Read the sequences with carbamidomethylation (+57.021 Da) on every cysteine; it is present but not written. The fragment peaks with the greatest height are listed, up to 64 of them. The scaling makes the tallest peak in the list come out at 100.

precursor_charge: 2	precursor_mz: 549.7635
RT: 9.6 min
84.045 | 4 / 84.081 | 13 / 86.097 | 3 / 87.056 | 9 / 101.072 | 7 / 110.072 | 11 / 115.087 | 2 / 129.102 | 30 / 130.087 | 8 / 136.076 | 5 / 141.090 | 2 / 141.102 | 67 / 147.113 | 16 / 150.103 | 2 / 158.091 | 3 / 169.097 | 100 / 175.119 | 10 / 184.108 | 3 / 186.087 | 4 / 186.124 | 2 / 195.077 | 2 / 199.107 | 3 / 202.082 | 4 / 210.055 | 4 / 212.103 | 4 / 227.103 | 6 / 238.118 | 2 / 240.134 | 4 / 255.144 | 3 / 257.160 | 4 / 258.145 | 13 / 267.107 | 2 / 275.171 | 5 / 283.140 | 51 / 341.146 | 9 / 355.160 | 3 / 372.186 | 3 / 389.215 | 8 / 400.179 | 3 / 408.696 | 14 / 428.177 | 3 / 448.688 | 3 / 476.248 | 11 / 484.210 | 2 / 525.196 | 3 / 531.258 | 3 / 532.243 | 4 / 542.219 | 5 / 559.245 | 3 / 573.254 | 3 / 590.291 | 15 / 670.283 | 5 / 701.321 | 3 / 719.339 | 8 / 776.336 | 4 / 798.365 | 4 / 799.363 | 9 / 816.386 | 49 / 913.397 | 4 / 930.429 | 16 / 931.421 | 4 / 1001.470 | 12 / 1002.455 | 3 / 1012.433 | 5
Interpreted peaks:
- y1 +K, 147.113
- y2 +Q, 275.171
- y3 +N, 389.215
- y4 +S, 476.248
- y5 +N, 590.291
- y6 +E, 719.339
- y7 +P, 816.386
- y7^2+, 408.696
- y8 +N, 930.429
- y9 +A, 1001.470
- b2 +PA, 169.097
- b3 +N, 283.140
- y1-H2O, 129.102
- y1-NH3, 130.087
- y2-H2O, 257.160
- y2-NH3, 258.145
- y3-NH3, 372.186
- y6-H2O, 701.321
- y7-NH3, 799.363
- y7-NH3^2+, 400.179
- y8-NH3, 913.397
- a2, 141.102
- a3, 255.144
- AN-CO internal, 158.091
- NP-CO internal, 184.108
- AN internal, 186.087
- PE-CO internal, 199.107
- NS internal, 202.082
- NP internal, 212.103
- PE internal, 227.103
- NPE internal, 341.146
- PENS internal, 428.177
- PENSN internal, 542.219
- PENSNQ internal, 670.283
- E-H2O immonium, 84.045
- K-NH3 immonium, 84.081
- N immonium, 87.056
- Q immonium, 101.072
Interpretation: PANPENSNQK - 0.99
PTMs: none
Elemental formula: C44H71N15O18
Monoisotopic mass: 1097.5102 Da
Mass error: +2.1 ppm
Protein: Uncharacterized protein F23B12.7 (F23B12.7, Q19753)
Protein positions: 71-80
Taxon: Caenorhabditis elegans
Neutral mass: 1097.512 Da

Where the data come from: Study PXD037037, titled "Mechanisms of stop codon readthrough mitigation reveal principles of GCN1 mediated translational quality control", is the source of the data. The study covers Caenorhabditis elegans and Homo sapiens. Protease: trypsin. MS2 spectra: HCD, acquired on Q Exactive HF.